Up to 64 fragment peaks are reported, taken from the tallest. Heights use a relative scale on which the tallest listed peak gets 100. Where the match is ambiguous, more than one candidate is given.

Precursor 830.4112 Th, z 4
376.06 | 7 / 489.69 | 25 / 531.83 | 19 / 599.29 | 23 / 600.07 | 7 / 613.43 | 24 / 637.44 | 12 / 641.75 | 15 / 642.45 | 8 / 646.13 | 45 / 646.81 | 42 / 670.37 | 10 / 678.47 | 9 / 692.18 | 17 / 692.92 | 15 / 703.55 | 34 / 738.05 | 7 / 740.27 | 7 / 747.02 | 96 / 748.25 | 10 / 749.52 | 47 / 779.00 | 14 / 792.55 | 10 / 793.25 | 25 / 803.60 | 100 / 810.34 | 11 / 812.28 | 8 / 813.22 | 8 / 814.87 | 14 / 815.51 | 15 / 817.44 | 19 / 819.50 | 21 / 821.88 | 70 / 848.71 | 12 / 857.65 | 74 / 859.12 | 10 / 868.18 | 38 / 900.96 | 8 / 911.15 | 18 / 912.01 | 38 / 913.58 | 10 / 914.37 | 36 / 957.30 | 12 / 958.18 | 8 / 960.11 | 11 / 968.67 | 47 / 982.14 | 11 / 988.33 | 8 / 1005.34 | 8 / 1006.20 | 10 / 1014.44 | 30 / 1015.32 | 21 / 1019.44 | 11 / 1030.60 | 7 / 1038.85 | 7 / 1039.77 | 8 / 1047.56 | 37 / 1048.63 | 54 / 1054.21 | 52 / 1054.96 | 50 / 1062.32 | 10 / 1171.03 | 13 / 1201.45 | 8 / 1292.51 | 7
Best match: [TMT6plex]-RGPNYTSGYGTNSELSNPSETESERK[TMT6plex] (confidence 0.99)
Mods: a TMT 6/10/11-plex tag on the N-terminus and a TMT 6/10/11-plex tag on K26; Theoretical neutral mass: 3317.6166 Da; Error: -0.3 ppm; Explained intensity: 56%; Backbone bonds with an ion: 14 of 25; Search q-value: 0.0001; Precursor neutral mass: 3317.616 Da; Order not shown by the fragments: R1-Y5, S7-G8, P18-E20, T21-R25
Matched peaks:
- y1, 376.06
- b8²⁺, 531.83
- b9²⁺, 613.43
- b10²⁺, 641.75
- y15³⁺, 646.13
- y10²⁺, 703.55
- y11²⁺, 747.02
- b12²⁺, 749.52
- b13²⁺, 793.25
- y12²⁺, 803.60
- b5, 817.44
- b14²⁺, 857.65
- y13-H2O²⁺, 859.12
- y13²⁺, 868.18
- b15²⁺, 914.37
- b16²⁺, 957.30
- y15²⁺, 968.67
- b25³⁺, 982.14
- b7 or b17-H2O²⁺, 1005.34
- b17²⁺, 1014.44
- y16²⁺, 1019.44
- y17²⁺, 1047.56
- b18-H2O²⁺, 1054.21
- b20²⁺, 1171.03
- y20²⁺, 1201.45

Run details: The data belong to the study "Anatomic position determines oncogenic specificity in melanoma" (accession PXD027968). Organism: Homo sapiens. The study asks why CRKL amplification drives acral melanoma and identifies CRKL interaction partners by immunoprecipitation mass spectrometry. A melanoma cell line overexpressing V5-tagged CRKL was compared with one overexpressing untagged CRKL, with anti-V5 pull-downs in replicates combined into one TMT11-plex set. Recorded for this sample: strain: WM3918; material: melanoma cells; genotype: CRKL overexpression; extract: anti-V5 immunoprecipitation; multiplexed groups: V5-tagged CRKL bait (6 replicates) and untagged CRKL control (5 replicates). Protease for the digest: trypsin. Fragment spectra were generated by CID and measured on Orbitrap Fusion Lumos. Low-resolution MS/MS; allow 0.5 m/z on fragment masses.